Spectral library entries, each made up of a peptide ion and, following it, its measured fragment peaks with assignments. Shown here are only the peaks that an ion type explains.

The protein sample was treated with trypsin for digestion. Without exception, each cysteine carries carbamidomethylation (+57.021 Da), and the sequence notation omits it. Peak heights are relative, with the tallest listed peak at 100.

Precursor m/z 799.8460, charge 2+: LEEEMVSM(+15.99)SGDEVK
(215.146 100) "a2"; (372.179 32) "b3"; (375.233 30) "y3"; (490.266 32) "y4"; (634.298 40) "y6"; (717.345 30) "y7-CH4SO"; (781.344 65) "y7"; (804.380 95) "y8-CH4SO";
(868.373 32) "y8"; (967.404 30) "y9"; (1227.540 20) "y11"
Estimated probability: 98%